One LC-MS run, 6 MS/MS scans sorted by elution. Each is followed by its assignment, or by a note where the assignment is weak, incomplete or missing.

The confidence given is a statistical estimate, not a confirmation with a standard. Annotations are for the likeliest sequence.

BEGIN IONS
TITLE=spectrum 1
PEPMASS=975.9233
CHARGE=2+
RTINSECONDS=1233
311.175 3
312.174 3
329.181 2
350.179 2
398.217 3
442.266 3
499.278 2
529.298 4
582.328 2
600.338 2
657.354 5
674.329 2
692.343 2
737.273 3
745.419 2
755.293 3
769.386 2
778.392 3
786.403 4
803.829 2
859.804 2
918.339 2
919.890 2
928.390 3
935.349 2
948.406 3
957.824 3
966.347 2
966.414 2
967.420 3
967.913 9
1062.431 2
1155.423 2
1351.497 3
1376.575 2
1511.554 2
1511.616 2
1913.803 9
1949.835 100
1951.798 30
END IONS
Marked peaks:
ion	m/z
b3-18	311.175
b3	329.181
b4	442.266
b5	529.298
b6-18	582.328
b6	600.338
b7	657.354
y13^2	755.293
b8-17	769.386
b8	786.403
y7-17	918.339
y7	935.349
y8-98	966.414
p-17^2	967.420
y11	1351.497
Rank 1: LSQISAGETEYNTQDS(+79.97)K
Confidence in the match: 0.55
Close rivals: LSQISAGETEYNT(+79.97)QDSK, 0.30; LSQISAGETEY(+79.97)NTQDSK, 0.15
Localization is not certain.
Source protein: Neurobeachin-like protein 1 (NBEAL1, Q6ZS30)
Location: 2678-2694
Protein's organism: Homo sapiens

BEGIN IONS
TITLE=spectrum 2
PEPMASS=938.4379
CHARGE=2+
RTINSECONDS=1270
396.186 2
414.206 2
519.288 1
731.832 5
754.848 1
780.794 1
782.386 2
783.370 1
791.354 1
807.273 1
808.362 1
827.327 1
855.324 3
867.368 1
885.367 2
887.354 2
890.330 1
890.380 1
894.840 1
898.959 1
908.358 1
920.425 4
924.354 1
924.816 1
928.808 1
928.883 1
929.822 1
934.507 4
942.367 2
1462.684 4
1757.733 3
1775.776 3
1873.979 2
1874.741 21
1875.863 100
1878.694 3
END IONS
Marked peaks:
ion	m/z
b5-18	396.186
b5	414.206
y13^2	731.832
b8	855.324
b9-18	924.354
y9	934.507
b9	942.367
y13	1462.684
p	1875.863
Rank 1: GPASTPTY(+79.97)SPAPTQPAPR
Confidence in the match: 0.55

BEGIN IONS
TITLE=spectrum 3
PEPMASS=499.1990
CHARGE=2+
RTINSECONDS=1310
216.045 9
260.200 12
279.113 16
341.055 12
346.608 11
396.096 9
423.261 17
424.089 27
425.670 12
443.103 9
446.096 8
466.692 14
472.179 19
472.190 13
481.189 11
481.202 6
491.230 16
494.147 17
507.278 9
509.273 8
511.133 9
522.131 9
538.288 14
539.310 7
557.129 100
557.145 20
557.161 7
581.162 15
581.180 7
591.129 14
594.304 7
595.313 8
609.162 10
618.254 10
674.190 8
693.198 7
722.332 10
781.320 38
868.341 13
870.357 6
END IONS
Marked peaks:
ion	m/z
y2	260.200
y3	423.261
y6-18^2	425.670
internal-SY(+79.97)D	446.096
internal-Y(+79.97)DY	522.131
y4	538.288
b4-18	557.129
internal-SY(+79.97)DY	609.162
y5	781.320
y6	868.341
Rank 1: ESY(+79.97)DYLK
Confidence in the match: 0.98
Mods: phosphorylation on Y3
Elemental formula: C42H61N8O18P
Theoretical neutral mass: 996.3841 Da
Share of listed intensity explained: 40%
Bond coverage: 5 of 6
Source protein: Vacuolar protein sorting-associated protein 29 (VPS29, Q9UBQ0)
Location: 44-50
Protein's organism: Homo sapiens

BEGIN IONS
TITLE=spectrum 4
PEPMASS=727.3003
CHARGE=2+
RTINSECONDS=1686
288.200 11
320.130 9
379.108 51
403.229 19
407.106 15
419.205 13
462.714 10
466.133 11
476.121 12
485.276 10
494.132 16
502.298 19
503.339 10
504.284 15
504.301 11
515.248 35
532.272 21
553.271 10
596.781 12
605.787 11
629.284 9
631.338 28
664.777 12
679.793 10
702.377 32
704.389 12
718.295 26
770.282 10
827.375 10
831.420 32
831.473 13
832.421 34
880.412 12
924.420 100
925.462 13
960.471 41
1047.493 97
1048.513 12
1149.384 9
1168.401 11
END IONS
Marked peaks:
ion	m/z
y2	288.200
a2	379.108
y3	403.229
a3	466.133
b3-18	476.121
y4-17	485.276
b3	494.132
y4	502.298
y9-18^2	515.248
y5	631.338
y6	702.377
p-18^2	718.295
y7	831.420
y7 isotope	832.421
y9	1047.493
Rank 1: YY(+79.97)SEEAEVDLR
Confidence in the match: 0.80
Close rivals: Y(+79.97)YSEEAEVDLR, 0.20
Localization is not certain.
Source protein: THO complex subunit 5 (THOC5, Q13769)
Location: 36-46
Protein's organism: Homo sapiens

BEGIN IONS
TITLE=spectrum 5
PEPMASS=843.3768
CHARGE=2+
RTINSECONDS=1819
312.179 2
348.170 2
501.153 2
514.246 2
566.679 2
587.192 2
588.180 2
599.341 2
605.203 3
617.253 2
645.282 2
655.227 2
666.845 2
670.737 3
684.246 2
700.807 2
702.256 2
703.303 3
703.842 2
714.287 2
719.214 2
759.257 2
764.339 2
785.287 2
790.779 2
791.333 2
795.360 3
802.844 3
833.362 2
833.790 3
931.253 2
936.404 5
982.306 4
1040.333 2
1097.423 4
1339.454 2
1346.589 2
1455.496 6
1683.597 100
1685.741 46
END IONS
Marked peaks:
ion	m/z
y5-18	599.341
y12^2	764.339
y13-17^2	791.333
p	1685.741
Rank 1: SAQHY(+79.97)TETALDEIK
Confidence in the match: 0.50
Close rivals: SAQHYT(+79.97)ETALDEIK, 0.05
Localization is not certain.

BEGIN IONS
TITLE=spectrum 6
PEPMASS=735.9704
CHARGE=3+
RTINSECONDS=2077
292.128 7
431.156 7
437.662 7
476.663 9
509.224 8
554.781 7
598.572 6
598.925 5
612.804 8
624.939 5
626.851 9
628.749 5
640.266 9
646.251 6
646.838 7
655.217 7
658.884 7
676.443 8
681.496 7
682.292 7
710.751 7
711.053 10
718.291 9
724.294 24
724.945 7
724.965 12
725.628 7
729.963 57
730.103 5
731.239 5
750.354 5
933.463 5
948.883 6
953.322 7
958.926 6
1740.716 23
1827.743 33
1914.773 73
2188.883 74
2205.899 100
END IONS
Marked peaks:
ion	m/z
b2	292.128
b9-17^2	628.749
p-18^3	729.963
y15-18^2	948.883
b7-17	953.322
y13	1740.716
y14	1827.743
y15	1914.773
p	2205.899
Rank 1: QYSSY(+79.97)NFFRPDNEEAMK
Confidence in the match: 0.55

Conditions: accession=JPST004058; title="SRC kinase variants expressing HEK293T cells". The biological material was derived from Homo sapiens. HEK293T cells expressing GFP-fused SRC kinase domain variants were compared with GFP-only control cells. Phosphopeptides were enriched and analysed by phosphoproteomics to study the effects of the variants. The sample: strain: HEK293T; material: cell lysate; extract: TiO2 phosphopeptide enrichment. Protease for the digest: trypsin.